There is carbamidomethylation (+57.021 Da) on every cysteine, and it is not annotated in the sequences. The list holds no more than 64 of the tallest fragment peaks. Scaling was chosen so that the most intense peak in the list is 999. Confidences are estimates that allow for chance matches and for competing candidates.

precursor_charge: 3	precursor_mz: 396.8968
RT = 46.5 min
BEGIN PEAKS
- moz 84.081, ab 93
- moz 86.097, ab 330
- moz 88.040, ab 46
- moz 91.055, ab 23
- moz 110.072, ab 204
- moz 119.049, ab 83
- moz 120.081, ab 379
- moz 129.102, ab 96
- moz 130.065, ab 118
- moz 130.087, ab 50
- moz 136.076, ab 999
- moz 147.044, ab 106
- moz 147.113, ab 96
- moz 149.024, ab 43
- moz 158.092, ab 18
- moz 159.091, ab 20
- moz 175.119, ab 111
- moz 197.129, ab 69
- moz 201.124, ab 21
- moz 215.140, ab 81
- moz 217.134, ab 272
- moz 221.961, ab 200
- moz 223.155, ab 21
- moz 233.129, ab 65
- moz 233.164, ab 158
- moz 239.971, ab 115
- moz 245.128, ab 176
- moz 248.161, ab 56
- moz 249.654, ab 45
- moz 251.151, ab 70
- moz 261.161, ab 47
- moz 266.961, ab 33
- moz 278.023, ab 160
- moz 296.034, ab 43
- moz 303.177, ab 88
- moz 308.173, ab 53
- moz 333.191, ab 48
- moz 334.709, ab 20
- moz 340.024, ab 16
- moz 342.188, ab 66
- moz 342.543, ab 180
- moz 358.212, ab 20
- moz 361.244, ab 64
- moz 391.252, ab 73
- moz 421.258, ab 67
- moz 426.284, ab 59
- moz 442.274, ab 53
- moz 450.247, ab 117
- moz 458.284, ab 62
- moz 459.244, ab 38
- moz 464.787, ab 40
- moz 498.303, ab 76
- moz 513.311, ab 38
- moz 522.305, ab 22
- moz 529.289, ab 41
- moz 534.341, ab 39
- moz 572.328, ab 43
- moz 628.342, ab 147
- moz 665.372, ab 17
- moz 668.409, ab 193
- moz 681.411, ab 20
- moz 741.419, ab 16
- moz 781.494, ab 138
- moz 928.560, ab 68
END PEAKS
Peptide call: YPFLGIHLTK
Probability correct: 0.99
Mods: none | Molecular formula: C59H89N13O13 | Precursor error: -1.4 ppm | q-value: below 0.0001 | Source protein: Enzyme putative FAD/NAD(P)-binding domain (FRAAL4528, Q0RH63) | Measured neutral mass: 1187.669 Da
Fragment assignments: immonium Y at 136.076; immonium F at 120.081; immonium L/I at 86.097; int(PF-CO) at 217.134; immonium H at 110.072; y_6 at 668.409; y_9 3+ at 342.543; int(PF) at 245.128; int(FL-CO) at 233.164; y_7 at 781.494; y_1-H2O at 129.102; y_1 at 147.113; immonium K-NH3 at 84.081; int(LT) at 215.140; y_4 at 498.303; y_7 2+ at 391.252; int(IH) at 251.151; int(LT-H2O) at 197.129; y_8 at 928.560; int(LGIH) at 421.258; a_2 at 233.129; y_3 at 361.244; y_2 at 248.161; int(GIH) at 308.173; y_1-NH3 at 130.087; int(FL) at 261.161; y_4 2+ at 249.654; y_8 2+ at 464.787; y_9 2+ at 513.311; int(IH-CO) at 223.155; y_6 2+ at 334.709; int(PFL) at 358.212; int(PFLGIH) at 665.372

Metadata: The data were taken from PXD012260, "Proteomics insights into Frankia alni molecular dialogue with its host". Sample source (organism): Frankia alni ACN14a. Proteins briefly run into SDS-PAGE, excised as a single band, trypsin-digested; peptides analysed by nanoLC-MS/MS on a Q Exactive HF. Recorded for this sample: strain: ACN14a. Proteins were subjected to digestion with trypsin.